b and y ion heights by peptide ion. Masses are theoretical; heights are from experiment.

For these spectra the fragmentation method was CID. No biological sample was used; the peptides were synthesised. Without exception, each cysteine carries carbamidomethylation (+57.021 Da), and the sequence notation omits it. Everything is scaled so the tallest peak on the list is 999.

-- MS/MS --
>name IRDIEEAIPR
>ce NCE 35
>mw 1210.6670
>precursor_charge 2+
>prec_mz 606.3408
175.1190: 60 y1 / 270.1924: 139 b2 / 272.1717: 287 y2 / 293.1714: 14 y5++ / 314.1767: 21 b5++
357.6927: 5 y6++ / 385.2194: 375 b3 / 385.2558: 375 y3 / 414.2165: 31 b7++ / 414.2347: 31 y7++
456.2929: 999 y4 / 471.7482: 18 y8++ / 498.3035: 125 b4 / 519.2849: 29 b9++ / 549.7988: 192 y9++
585.3355: 630 y5 / 627.3461: 501 b5 / 714.3781: 231 y6 / 756.3887: 684 b6 / 827.4258: 736 b7
827.4622: 736 y7 / 940.5098: 674 b8 / 942.4891: 815 y8 / 1037.5626: 89 b9 / 1098.5902: 8 y9

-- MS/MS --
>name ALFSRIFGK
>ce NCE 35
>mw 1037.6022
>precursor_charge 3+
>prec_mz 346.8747
102.5708: 1 y2++ / 147.1128: 1 y1 / 176.1050: 1 y3++ / 185.1284: 97 b2 / 204.1343: 2 y2
232.6470: 1 y4++ / 288.1686: 4 b5++ / 310.6976: 3 y5++ / 332.1969: 8 b3 / 344.7107: 1 b6++
351.2027: 1 y3 / 354.2136: 34 y6++ / 419.2289: 8 b4 / 427.7478: 999 y7++ / 464.2867: 3 y4
484.2898: 35 y8++ / 575.3300: 2 b5 / 688.4141: 1 b6 / 707.4199: 1 y6 / 854.4883: 1 y7

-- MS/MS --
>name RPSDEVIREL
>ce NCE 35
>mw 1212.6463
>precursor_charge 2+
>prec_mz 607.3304
254.1611: 142 b2 / 261.1445: 13 y2 / 293.1350: 26 b5++ / 315.2027: 5 y5++ / 341.1932: 29 b3
399.2112: 10 b7++ / 417.2456: 27 y3 / 437.2375: 4 y7++ / 456.2201: 820 b4 / 477.2618: 451 b8++
529.2798: 89 y9++ / 530.3297: 75 y4 / 541.7831: 600 b9++ / 585.2627: 244 b5 / 629.3981: 205 y5
684.3311: 185 b6 / 758.4407: 999 y6 / 797.4152: 212 b7 / 873.4677: 57 y7 / 953.5163: 14 b8
960.4996: 162 y8 / 1057.5524: 321 y9

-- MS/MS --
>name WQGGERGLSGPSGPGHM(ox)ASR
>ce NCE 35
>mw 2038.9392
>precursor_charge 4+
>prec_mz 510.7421
175.1190: 5 y1 / 206.4323: 4 y5+++ / 225.4395: 27 y6+++ / 262.1510: 9 y2 / 305.8082: 3 y9+++
309.1448: 8 y5++ / 315.1452: 599 b2 / 333.1881: 30 y3 / 337.6556: 4 y6++ / 338.1591: 152 y10+++
357.1663: 37 y11+++ / 372.1666: 26 b3 / 386.1770: 166 y12+++ / 386.1803: 166 b7++ / 386.1819: 166 y7++
414.6927: 100 y8++ / 423.8717: 3 y13+++ / 429.1881: 37 b4 / 442.7223: 85 b8++ / 442.8788: 85 y14+++
458.2087: 28 y9++ / 480.2235: 65 y4 / 486.2383: 218 b9++ / 494.9125: 594 y15+++ / 514.7490: 2 b10++
520.9149: 28 b16+++ / 535.2458: 128 y11++ / 537.9267: 30 y16+++ / 556.9339: 214 y17+++ / 558.2307: 44 b5
569.9267: 167 b17+++ / 578.7618: 243 y12++ / 593.6058: 9 b18+++ / 606.7914: 59 b12++ / 617.2824: 26 y5
618.6272: 999 y19+++ / 635.3022: 26 b13++ / 635.3038: 26 y13++ / 663.8146: 36 y14++ / 674.3039: 14 y6
712.3393: 1 b15++ / 771.3533: 24 b7 / 771.3566: 24 y7 / 780.8688: 5 b16++ / 828.3781: 16 y8
884.4373: 19 b8 / 915.4102: 7 y9 / 971.4694: 4 b9 / 1028.4908: 2 b10

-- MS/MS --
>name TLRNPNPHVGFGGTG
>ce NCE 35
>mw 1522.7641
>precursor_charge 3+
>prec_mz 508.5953
177.0870: 38 y2 / 186.1237: 4 b3++ / 215.1390: 38 b2 / 234.1084: 10 y3 / 243.1452: 22 b4++
291.1299: 6 y4 / 291.6715: 21 b5++ / 348.6930: 390 b6++ / 366.1772: 3 y8++ / 371.2401: 29 b3
397.2194: 42 b7++ / 414.7036: 63 y9++ / 438.1983: 37 y5 / 465.7488: 114 b8++ / 471.7250: 125 y10++
485.2831: 136 b4 / 495.2198: 52 y6 / 515.2831: 126 b9++ / 520.2514: 62 y11++ / 543.7938: 61 b10++
577.2729: 25 y12++ / 582.3358: 19 b5 / 594.2882: 15 y7 / 617.3280: 282 b11++ / 645.8387: 271 b12++
655.3234: 108 y13++ / 674.3495: 999 b13++ / 696.3787: 210 b6 / 724.8733: 400 b14++ / 731.3471: 5 y8
793.4315: 4 b7 / 828.3999: 133 y9 / 930.4904: 1 b8

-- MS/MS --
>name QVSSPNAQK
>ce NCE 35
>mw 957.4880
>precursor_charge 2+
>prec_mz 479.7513
147.1128: 39 y1 / 228.1343: 112 b2 / 275.1714: 8 y2 / 279.1557: 30 y5++ / 315.1663: 69 b3
322.6718: 29 y6++ / 366.1878: 176 y7++ / 402.1983: 999 b4 / 415.7220: 176 y8++ / 460.2514: 491 y4
499.2511: 83 b5 / 557.3042: 725 y5 / 613.2940: 43 b6 / 644.3362: 177 y6 / 684.3311: 21 b7
731.3682: 352 y7 / 830.4366: 95 y8

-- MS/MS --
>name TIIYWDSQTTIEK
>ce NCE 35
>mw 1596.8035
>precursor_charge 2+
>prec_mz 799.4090
276.1554: 66 y2 / 328.2231: 187 b3 / 360.2003: 33 y6++ / 389.2395: 107 y3 / 461.2298: 5 y8++
490.2871: 212 y4 / 491.2864: 175 b4 / 554.2695: 47 y9++ / 591.3348: 190 y5 / 635.8011: 91 y10++
677.3657: 144 b5 / 692.3432: 719 y11++ / 719.3934: 66 y6 / 748.8852: 21 y12++ / 792.3926: 21 b6
806.4254: 183 y7 / 879.4247: 30 b7 / 921.4524: 658 y8 / 1007.4833: 84 b8 / 1107.5317: 999 y9
1108.5310: 424 b9 / 1209.5786: 53 b10 / 1270.5950: 900 y10 / 1322.6627: 99 b11 / 1383.6791: 349 y11
1451.7053: 96 b12

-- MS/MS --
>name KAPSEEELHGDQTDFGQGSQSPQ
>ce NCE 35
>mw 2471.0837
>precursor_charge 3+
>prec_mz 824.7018
244.1292: 78 y2 / 257.1370: 1 b5++ / 297.1921: 1 b3 / 331.1612: 39 y3 / 384.2242: 1 b4
459.2198: 7 y4 / 511.2511: 8 b9++ / 513.2667: 2 b5 / 539.7618: 2 b10++ / 546.2518: 8 y5
597.2753: 17 b11++ / 603.2733: 29 y6 / 642.3093: 3 b6 / 661.3046: 21 b12++ / 711.8284: 36 b13++
731.3318: 14 y7 / 769.3419: 106 b14++ / 771.3519: 15 b7 / 788.3533: 52 y8 / 794.8348: 3 y15++
842.8761: 112 b15++ / 851.3768: 6 y16++ / 871.3868: 30 b16++ / 884.4360: 9 b8 / 915.8981: 3 y17++
935.4161: 201 b17++ / 935.4218: 201 y9 / 963.9269: 47 b18++ / 980.4194: 4 y18++ / 1007.4429: 58 b19++
1021.4949: 4 b9 / 1050.4487: 13 y10 / 1071.4722: 312 b20++ / 1078.5164: 1 b10 / 1088.4567: 3 y20++
1114.9882: 999 b21++ / 1136.9830: 34 y21++ / 1151.4963: 9 y11 / 1163.5145: 12 b22++ / 1172.5016: 6 y22++
1193.5433: 4 b11 / 1279.5549: 2 y12 / 1321.6019: 1 b12 / 1394.5819: 1 y13 / 1422.6495: 1 b13
1451.6034: 4 y14 / 1537.6765: 4 b14 / 1588.6622: 1 y15 / 1684.7449: 1 b15 / 1741.7664: 1 b16
1869.8250: 1 b17 / 1926.8464: 1 b18

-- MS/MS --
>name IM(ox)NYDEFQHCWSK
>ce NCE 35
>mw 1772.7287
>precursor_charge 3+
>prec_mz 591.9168
210.6157: 1 y3++ / 234.1448: 10 y2 / 261.1267: 46 b2 / 359.1605: 19 y5++ / 375.1697: 33 b3
420.2242: 12 y3 / 423.1898: 4 y6++ / 496.7240: 45 y7++ / 538.2330: 21 b4 / 561.2453: 115 y8++
580.2548: 59 y4 / 618.7587: 76 y9++ / 653.2599: 44 b5 / 677.7632: 3 b10++ / 700.2904: 106 y10++
717.3137: 56 y5 / 757.3119: 999 y11++ / 770.8029: 6 b11++ / 782.3026: 33 b6 / 814.3188: 16 b12++
830.8296: 364 y12++ / 845.3723: 18 y6 / 929.3710: 5 b7 / 992.4407: 13 y7 / 1057.4296: 3 b8
1121.4833: 6 y8 / 1194.4884: 1 b9 / 1236.5103: 5 y9 / 1354.5190: 1 b10

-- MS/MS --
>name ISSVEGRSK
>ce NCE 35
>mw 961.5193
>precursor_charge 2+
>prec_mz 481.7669
147.1128: 52 y1 / 201.1234: 165 b2 / 224.1373: 9 y4++ / 234.1448: 61 y2 / 288.1554: 68 b3
288.6586: 68 y5++ / 338.1928: 70 y6++ / 381.7089: 980 y7++ / 387.2238: 60 b4 / 390.2459: 91 y3
408.7141: 47 b8++ / 425.2249: 999 y8++ / 447.2674: 642 y4 / 516.2664: 164 b5 / 573.2878: 54 b6
576.3100: 982 y5 / 675.3784: 385 y6 / 729.3890: 99 b7 / 762.4105: 706 y7 / 816.4210: 116 b8
849.4424: 308 y8